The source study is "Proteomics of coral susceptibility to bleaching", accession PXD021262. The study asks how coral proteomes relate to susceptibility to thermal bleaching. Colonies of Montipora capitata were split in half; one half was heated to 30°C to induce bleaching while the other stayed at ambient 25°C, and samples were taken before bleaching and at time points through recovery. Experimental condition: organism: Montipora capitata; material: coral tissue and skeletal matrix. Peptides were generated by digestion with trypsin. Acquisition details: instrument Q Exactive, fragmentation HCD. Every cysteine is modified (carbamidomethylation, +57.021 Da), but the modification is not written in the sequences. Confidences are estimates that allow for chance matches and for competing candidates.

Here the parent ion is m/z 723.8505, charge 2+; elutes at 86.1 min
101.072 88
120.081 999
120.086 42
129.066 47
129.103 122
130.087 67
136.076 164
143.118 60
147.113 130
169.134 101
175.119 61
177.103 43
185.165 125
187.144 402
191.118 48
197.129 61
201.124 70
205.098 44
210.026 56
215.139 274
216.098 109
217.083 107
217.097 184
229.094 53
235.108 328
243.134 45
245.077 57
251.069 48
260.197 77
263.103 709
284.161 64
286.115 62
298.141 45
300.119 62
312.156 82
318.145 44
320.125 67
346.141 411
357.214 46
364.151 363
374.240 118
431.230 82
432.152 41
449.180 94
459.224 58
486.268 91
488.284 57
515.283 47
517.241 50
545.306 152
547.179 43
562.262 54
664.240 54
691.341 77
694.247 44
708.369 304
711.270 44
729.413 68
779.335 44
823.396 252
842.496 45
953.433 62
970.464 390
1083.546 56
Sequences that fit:
- FDTIFDYGNNLK - secure
PTMs: none
Mass error: +2.6 ppm
Intensity explained: 72%
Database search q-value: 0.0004
Observed mass: 1445.686 Da
Order not shown by the fragments: F1-D2
Annotation:
101.072 88 unassigned
120.081 999 immonium F
120.086 42 unassigned
129.066 47 unassigned
129.103 122 y1-H2O
130.087 67 y1-NH3
136.076 164 immonium Y
143.118 60 unassigned
147.113 130 y1
169.134 101 unassigned
175.119 61 unassigned
177.103 43 unassigned
185.165 125 unassigned
187.144 402 int. TI-CO
191.118 48 unassigned
197.129 61 int. TI-H2O
201.124 70 unassigned
205.098 44 unassigned
210.026 56 unassigned
215.139 274 int. TI
216.098 109 unassigned
217.083 107 int. DT
217.097 184 unassigned
229.094 53 int. NN
235.108 328 a2
243.134 45 unassigned
245.077 57 unassigned
251.069 48 unassigned
260.197 77 y2
263.103 709 b2
284.161 64 unassigned
286.115 62 int. GNN
298.141 45 unassigned
300.119 62 unassigned
312.156 82 unassigned
318.145 44 unassigned
320.125 67 unassigned
346.141 411 b3-H2O
357.214 46 y3-NH3
364.151 363 b3
374.240 118 y3
431.230 82 unassigned
432.152 41 unassigned
449.180 94 int. YGNN
459.224 58 b4-H2O
486.268 91 unassigned
488.284 57 y4
515.283 47 unassigned
517.241 50 unassigned
545.306 152 y5
547.179 43 unassigned
562.262 54 unassigned
664.240 54 unassigned
691.341 77 y6-NH3
694.247 44 unassigned
708.369 304 y6
711.270 44 unassigned
729.413 68 unassigned
779.335 44 unassigned
823.396 252 y7
842.496 45 unassigned
953.433 62 y8-NH3
970.464 390 y8
1083.546 56 y9